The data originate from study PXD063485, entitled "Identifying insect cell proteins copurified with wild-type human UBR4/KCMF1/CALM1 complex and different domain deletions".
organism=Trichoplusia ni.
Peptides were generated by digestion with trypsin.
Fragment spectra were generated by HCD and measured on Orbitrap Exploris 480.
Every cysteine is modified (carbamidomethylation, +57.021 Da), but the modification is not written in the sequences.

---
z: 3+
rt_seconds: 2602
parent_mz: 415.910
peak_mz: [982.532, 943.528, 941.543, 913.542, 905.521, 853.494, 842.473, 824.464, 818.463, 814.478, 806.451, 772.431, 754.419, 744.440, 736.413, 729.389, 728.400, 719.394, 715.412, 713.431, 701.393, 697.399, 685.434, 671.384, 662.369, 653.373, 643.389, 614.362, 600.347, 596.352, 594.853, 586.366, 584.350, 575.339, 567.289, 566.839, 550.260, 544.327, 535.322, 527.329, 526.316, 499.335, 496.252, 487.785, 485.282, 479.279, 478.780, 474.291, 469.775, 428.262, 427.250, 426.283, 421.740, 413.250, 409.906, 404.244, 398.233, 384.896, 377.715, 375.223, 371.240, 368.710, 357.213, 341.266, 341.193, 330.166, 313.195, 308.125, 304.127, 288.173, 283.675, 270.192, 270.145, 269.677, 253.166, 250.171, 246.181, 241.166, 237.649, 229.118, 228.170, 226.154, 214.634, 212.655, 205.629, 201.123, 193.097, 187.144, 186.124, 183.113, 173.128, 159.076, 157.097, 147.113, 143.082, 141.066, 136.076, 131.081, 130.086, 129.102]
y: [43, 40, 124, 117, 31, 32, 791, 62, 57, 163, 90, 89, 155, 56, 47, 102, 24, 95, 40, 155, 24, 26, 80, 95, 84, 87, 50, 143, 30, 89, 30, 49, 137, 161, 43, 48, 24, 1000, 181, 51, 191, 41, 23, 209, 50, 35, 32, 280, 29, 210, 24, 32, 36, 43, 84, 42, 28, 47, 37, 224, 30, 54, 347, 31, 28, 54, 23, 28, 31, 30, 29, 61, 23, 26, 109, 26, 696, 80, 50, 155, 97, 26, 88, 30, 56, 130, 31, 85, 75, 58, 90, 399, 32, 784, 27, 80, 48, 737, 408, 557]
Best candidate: GTLRVGSTVEVK
Probability: 99%
Lower-ranked matches: none
Theoretical neutral mass: 1244.7089 Da
Ions assigned:
mz,ion
147.113,y1
246.181,y2
375.223,y3
474.291,y4
237.649,y4^2
575.339,y5
288.173,y5^2
662.369,y6
719.394,y7
818.463,y8
487.785,y9^2
544.327,y10^2
594.853,y11^2
159.076,b2
428.262,b4
214.634,b4^2
527.329,b5
584.350,b6
671.384,b7
772.431,b8
129.102,y1-H2O
130.086,y1-NH3
228.170,y2-H2O
357.213,y3-H2O
478.780,y9-H2O^2
535.322,y10-H2O^2
141.066,b2-H2O
205.629,b4-H2O^2
283.675,b6-H2O^2
653.373,b7-H2O
754.419,b8-H2O
377.715,b8-H2O^2
853.494,b9-H2O
427.250,b9-H2O^2
982.532,b10-H2O
131.081,a2
499.335,a5
643.389,a7
744.440,a8
409.906,parent-H2O^3
157.097,int VG
173.128,int TV-CO
183.113,int TV-H2O
201.123,int TV
229.118,int VE
270.192,int LR
330.166,int TVE
371.240,int TLR
426.283,int LRVG
479.279,y9-H2O^2 13C